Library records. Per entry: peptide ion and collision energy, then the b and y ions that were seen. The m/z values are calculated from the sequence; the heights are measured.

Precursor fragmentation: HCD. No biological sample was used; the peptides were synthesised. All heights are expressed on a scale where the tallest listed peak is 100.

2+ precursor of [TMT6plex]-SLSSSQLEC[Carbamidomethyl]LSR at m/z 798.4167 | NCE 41
175.12 88 y1
262.15 20 y2
317.20 100 b1
375.24 16 y3
430.29 41 b2
517.32 37 b3
535.27 58 y4
604.35 38 b4
664.31 15 y5
691.38 38 b5
777.39 14 y6
819.44 94 b6
905.45 10 y7
932.53 26 b7
992.48 15 y8
1061.57 26 b8
1079.52 14 y9
1166.55 24 y10
1221.60 6 b9
1279.63 13 y11
1421.71 17 b11

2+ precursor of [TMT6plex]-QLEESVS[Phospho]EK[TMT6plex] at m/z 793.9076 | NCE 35
358.23 100 b1
376.28 72 y1
471.31 40 b2
505.32 32 y2
600.36 55 b3
729.40 51 b4
816.43 36 b5
915.50 13 b6

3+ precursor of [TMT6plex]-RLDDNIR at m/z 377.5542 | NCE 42
175.12 100 y1
193.64 23 b1 2+
250.18 5 b2 2+
288.20 25 y2
307.69 58 b3 2+
365.21 66 b4 2+
402.25 41 y3
422.23 26 b5 2+
517.27 23 y4
632.30 14 y5
729.41 8 b4
745.38 15 y6

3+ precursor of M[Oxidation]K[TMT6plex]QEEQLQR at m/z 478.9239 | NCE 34
175.12 57 y1
303.18 39 y2
317.18 86 b3 2+
381.70 19 b4 2+
416.26 60 y3
505.30 100 b2
510.26 8 b6 2+
544.32 86 y4
644.36 36 y8 2+
673.36 90 y5
802.41 82 y6
930.46 27 y7

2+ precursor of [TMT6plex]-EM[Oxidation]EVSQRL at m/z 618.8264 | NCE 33
132.10 7 y1
252.15 6 y4 2+
288.20 18 y2
359.21 83 b1
416.26 14 y3
503.29 21 y4
506.25 11 b2
553.28 100 b7 2+
602.36 92 y5
635.29 74 b3
731.40 23 y6
734.36 69 b4
821.39 24 b5
878.44 20 y7
949.45 15 b6

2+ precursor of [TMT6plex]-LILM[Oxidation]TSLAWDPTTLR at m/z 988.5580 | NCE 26
175.12 5 y1
343.25 10 b1
456.34 13 b2
569.42 8 b3
587.35 100 y5
702.38 4 y6
716.46 4 b4
817.51 4 b5
888.46 4 y7
904.54 2 b6
959.49 5 y8
1017.62 4 b7
1072.58 2 y9
1088.66 6 b8
1159.61 4 y10
1260.66 3 y11
1274.74 2 b9
1389.76 35 b10
1407.69 3 y12
1520.78 3 y13
1633.86 2 y14

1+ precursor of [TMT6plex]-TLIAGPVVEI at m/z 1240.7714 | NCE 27
331.22 7 b1
444.30 31 b2
556.33 7 y5
557.39 77 b3
613.36 4 y6
628.42 100 b4
684.39 3 y7
685.44 64 b5
782.50 5 b6
797.48 4 y8
881.57 45 b7
910.56 3 y9
980.63 70 b8
1109.68 50 b9

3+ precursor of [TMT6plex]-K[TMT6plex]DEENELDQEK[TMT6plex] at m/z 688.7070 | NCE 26
351.73 25 b2 2+
602.32 50 b6 2+
633.38 50 y3
658.86 50 b7 2+
716.37 100 b8 2+
748.40 25 y4

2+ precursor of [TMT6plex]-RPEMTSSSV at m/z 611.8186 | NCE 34
118.09 19 y1
205.12 66 y2
292.15 10 y3
372.21 8 b4 2+
379.18 3 y4
386.27 28 b1
422.73 21 b5 2+
466.25 37 b6 2+
509.76 85 b7 2+
553.28 100 b8 2+
743.41 10 b4
837.37 6 y8
844.45 10 b5
931.49 14 b6
1018.52 18 b7
1105.55 10 b8

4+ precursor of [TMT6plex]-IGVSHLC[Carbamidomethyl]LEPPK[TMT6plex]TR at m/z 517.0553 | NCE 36
175.12 9 y1
276.17 1 y2
343.25 5 b1
362.22 41 b5 2+
365.74 3 y4 2+
400.28 12 b2
414.27 100 y5 2+
418.76 11 b6 2+
448.26 1 y9 3+
478.79 10 y6 2+
493.95 7 y10 3+
498.78 17 b7 2+
499.34 26 b3
522.96 2 y11 3+
535.33 24 y7 2+
555.32 4 b8 2+
574.99 2 y13 3+
586.38 76 b4
615.35 90 y8 2+
619.84 8 b9 2+
671.89 50 y9 2+
723.44 19 b5
730.48 4 y4
783.93 3 y11 2+
827.53 23 y5
836.52 3 b6
861.98 2 y13 2+
956.57 5 y6
1069.66 4 y7
1229.69 2 y8

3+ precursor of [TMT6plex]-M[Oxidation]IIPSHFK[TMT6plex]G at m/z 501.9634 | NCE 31
359.22 46 y4 2+
377.21 8 b1
402.73 4 y5 2+
433.30 54 y2
451.26 25 y6 2+
462.76 17 b6 2+
490.29 32 b2
507.80 2 y7 2+
536.30 4 b7 2+
564.34 1 y8 2+
580.37 100 y3
603.37 38 b3
717.42 14 y4
787.46 33 b5
804.46 15 y5
901.51 22 y6
924.52 1 b6